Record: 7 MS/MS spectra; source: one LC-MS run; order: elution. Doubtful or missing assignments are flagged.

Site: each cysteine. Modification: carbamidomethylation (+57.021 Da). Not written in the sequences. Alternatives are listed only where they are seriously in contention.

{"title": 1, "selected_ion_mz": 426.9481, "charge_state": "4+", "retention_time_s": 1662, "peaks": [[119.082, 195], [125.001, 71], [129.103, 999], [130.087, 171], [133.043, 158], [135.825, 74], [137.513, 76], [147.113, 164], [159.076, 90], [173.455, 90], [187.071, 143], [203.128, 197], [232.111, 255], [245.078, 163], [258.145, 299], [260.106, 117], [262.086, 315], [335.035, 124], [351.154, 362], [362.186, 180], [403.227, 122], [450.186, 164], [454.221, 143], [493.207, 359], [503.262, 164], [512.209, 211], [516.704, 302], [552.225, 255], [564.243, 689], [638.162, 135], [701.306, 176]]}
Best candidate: unidentified

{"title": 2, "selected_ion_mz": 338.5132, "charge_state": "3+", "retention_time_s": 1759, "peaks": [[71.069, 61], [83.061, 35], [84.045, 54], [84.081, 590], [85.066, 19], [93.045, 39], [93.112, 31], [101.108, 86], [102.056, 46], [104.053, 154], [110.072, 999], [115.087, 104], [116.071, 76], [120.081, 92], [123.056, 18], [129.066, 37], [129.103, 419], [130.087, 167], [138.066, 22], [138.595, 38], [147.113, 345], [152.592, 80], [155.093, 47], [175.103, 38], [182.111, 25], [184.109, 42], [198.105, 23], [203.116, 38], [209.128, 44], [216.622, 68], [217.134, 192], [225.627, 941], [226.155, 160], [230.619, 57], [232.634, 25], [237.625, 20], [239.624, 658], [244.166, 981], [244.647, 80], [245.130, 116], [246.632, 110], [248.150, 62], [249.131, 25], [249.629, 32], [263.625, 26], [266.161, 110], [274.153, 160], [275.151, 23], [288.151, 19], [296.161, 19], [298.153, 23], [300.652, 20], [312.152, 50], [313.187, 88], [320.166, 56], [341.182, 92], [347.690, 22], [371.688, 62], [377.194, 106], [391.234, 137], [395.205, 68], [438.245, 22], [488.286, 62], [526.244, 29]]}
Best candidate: HKEMPFPK [almost certain]
Mods: none | Calculated monoisotopic mass: 1012.5164 Da | Residues whose order the peaks leave open: H1-K2
Fragment assignments:
- 84.045: imm E-H2O
- 84.081: imm K-NH3
- 101.108: imm K
- 102.056: imm E
- 104.053: imm M
- 110.072: imm H
- 120.081: imm F
- 129.103: y1-H2O
- 130.087: y1-NH3
- 147.113: y1
- 198.105: b3 2+
- 217.134: int. PF-CO
- 226.155: y2-H2O
- 244.166: y2
- 244.647: y4 2+
- 245.130: int. PF
- 248.150: b2-H2O
- 263.625: b4 2+
- 266.161: b2
- 312.152: b5 2+
- 377.194: b3-H2O
- 391.234: y3
- 395.205: b3
- 488.286: y4
- 526.244: b4

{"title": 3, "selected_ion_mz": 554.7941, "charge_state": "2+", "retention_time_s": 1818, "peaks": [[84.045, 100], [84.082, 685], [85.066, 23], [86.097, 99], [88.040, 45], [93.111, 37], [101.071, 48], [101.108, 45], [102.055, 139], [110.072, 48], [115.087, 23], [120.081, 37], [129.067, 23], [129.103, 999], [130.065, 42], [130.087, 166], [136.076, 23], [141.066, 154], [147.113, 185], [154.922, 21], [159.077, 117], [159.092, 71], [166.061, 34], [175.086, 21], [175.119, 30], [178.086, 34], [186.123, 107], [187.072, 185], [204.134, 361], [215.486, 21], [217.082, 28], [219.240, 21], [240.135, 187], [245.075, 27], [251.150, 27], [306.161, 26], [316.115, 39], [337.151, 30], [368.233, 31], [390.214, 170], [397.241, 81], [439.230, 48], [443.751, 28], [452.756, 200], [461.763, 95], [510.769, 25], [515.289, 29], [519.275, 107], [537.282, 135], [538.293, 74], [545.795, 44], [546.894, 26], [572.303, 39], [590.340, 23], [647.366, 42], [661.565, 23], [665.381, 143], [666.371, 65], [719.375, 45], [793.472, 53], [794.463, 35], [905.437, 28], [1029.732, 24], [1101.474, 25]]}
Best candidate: ADEKKFWGK [almost certain]
Mods: none | Calculated monoisotopic mass: 1107.5713 Da | Residues whose order the peaks leave open: none
Fragment assignments:
- 84.045: imm E-H2O
- 84.082: imm K-NH3
- 88.040: imm D
- 101.108: imm K
- 102.055: imm E
- 120.081: imm F
- 129.103: y1-H2O
- 130.087: y1-NH3
- 147.113: y1
- 159.077: a2
- 159.092: imm W
- 186.123: y2-H2O
- 187.072: b2
- 204.134: y2
- 316.115: b3
- 390.214: y3
- 397.241: y6 2+
- 452.756: y7-H2O 2+
- 461.763: y7 2+
- 519.275: y8 2+
- 537.282: y4
- 572.303: b5
- 665.381: y5
- 719.375: b6
- 793.472: y6

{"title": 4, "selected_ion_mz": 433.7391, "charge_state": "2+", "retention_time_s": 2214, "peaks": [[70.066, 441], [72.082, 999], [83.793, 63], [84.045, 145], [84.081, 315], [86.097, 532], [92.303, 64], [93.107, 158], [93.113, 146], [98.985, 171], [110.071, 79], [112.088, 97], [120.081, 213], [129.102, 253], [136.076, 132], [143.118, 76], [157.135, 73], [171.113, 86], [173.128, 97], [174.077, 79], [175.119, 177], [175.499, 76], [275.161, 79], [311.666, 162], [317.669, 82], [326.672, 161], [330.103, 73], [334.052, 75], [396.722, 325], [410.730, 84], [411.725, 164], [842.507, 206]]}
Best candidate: none found

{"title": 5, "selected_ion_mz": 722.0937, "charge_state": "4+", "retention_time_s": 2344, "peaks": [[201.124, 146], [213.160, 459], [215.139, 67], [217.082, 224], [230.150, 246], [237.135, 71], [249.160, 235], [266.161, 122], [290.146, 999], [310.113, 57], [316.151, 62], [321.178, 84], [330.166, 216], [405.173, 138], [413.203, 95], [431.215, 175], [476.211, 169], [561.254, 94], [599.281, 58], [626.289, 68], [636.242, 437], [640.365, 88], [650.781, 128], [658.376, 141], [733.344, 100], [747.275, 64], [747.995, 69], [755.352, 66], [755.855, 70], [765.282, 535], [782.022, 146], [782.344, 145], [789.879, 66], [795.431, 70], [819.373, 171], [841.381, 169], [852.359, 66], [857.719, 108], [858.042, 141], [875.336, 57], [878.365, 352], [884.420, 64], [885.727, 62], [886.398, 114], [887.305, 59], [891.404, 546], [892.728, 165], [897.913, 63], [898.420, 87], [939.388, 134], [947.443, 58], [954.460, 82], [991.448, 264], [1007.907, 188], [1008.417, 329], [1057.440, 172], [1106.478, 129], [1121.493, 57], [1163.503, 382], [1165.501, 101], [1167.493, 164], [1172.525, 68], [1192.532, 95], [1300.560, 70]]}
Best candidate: unassigned
Several fragments fit a peptide of similar m/z: LVTDLTKVHKECCHGDLLECADDR (4+), giving b2 213.160, y2 290.146, y3 405.173, y4 476.211, y5 636.242, y6 765.282, y7 878.365, y8 991.448, y9 1106.478, y10 1163.503, y11 1300.560

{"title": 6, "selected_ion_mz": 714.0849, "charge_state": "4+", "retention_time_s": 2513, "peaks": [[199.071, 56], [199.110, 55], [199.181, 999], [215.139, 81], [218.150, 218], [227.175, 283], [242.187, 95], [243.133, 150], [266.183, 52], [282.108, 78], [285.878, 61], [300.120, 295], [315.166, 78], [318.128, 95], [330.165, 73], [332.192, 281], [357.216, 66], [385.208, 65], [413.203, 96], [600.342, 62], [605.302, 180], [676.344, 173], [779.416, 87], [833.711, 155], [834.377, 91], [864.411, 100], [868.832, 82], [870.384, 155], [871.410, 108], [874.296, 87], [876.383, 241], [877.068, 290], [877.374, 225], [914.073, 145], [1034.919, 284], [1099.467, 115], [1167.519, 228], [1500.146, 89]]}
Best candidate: ILESTLKSLDECCHSESSTACLNAK [highly likely]
Mods: only the fixed ones | Calculated monoisotopic mass: 2852.2990 Da | Residues whose order the peaks leave open: E3-K7, S8-H14, S15-S17, S18-T19, C21-L22, A24-K25
Fragment assignments:
- 199.181: a2
- 215.139: int. TL
- 218.150: y2
- 227.175: b2
- 242.187: int. LK
- 243.133: int. LE
- 300.120: int. EST-H2O
- 315.166: y3-NH3
- 318.128: int. EST
- 330.165: y6-NH3 2+
- 332.192: y3
- 605.302: y5
- 676.344: y6
- 864.411: y8
- 868.832: y15-NH3 2+
- 876.383: y23 3+
- 914.073: y24 3+
- 1034.919: y18 2+
- 1167.519: y11

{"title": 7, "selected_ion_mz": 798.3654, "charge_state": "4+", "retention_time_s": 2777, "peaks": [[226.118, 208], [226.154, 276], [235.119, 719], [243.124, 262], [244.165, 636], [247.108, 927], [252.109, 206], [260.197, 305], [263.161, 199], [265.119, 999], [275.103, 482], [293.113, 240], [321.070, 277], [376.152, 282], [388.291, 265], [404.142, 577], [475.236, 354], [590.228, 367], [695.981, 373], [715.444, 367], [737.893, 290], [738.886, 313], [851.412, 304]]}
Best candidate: unassigned

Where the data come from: The sample was obtained from Bos taurus. The study characterises molecular heterogeneity of commercial bovine serum albumin preparations used as proteomic reference standards, including co-purified plasma and milk proteins, genetic variants, non-enzymatic modifications and non-specific proteolysis. Preparations from several commercial suppliers were digested and analysed by nanoflow LC-MS/MS, one run per supplier. Denatured in 6 M guanidine-HCl with DTT, alkylated with iodoacetamide, desalted, trypsin digested overnight (50:1), C18 desalted; 1 pmol analysed by nanoflow LC-MS/MS on a Q Exactive. The sample: material: commercial serum albumin preparation; commercial source: Amersham/GE Healthcare; extract: reduced, carbamidomethylated, trypsin digest. Enzyme: trypsin. Measured on Q Exactive (HCD).